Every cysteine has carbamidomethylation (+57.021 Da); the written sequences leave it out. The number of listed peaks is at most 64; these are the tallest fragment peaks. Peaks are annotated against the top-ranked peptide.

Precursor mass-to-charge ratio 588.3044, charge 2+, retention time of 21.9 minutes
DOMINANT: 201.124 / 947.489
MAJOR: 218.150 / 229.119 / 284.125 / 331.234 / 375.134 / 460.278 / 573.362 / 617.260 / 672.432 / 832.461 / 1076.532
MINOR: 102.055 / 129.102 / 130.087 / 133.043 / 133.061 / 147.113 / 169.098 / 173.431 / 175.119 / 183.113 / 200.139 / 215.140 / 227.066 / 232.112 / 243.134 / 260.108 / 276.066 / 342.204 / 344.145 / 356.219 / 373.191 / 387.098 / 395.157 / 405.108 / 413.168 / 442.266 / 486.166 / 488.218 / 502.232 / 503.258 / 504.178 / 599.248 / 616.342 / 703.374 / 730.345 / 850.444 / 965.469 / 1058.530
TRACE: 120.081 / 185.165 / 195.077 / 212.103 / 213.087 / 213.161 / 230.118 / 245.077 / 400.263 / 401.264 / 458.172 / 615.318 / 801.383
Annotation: 201.124 [a2]; 947.489 [y8]; 573.362 [y5]; 229.119 [b2]; 460.278 [y4]; 672.432 [y6]; 375.134 [int DCV]; 331.234 [y3]; 832.461 [y7]; 218.150 [y2]; 1076.532 [y9]; 276.066 [int DC]; 147.113 [y1]; 387.098 [int EDC-H2O]; 488.218 [int DCVI]; 102.055 [immonium E]; 504.178 [b4]; 129.102 [y1-H2O]; 344.145 [b3]; 243.134 [int IE]; 442.266 [y4-H2O]; 486.166 [b4-H2O]; 356.219 [int IEL]; 405.108 [int EDC]; 260.108 [int CV]; 502.232 [int CVIE]; 342.204 [int VIE]; 232.112 [int CV-CO]; 130.087 [y1-NH3]; 227.066 [int ED-H2O]; 133.043 [immonium C(cam)]; 1058.530 [y9-H2O]; 215.140 [int IE-CO]; 373.191 [int CVI]; 200.139 [y2-H2O]; 185.165 [int VI-CO]; 213.161 [int VI]; 245.077 [int ED]
Plausible peptides:
#1 VEDCVIELAK (0.99)
Formula: C50H86N12O18S | Calculated mass: 1174.5904 Da | Matched intensity: 78% | Bond coverage: 9 of 9 | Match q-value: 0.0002 | Precursor neutral mass: 1174.594 Da | Stretches of unproven order: none

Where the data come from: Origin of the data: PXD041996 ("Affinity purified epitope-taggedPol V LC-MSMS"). Material from Arabidopsis thaliana was analysed. RNA polymerase V was affinity purified from an Arabidopsis thaliana T87 cell line stably expressing FLAG-tagged NRPE1 and analysed by LC-MS/MS to confirm its subunit composition, supporting a cryo-EM structure of the Pol V elongation complex bound to KTF1. A single run was acquired. The digesting enzyme was trypsin. The spectra come from Q Exactive, and fragmentation was by HCD.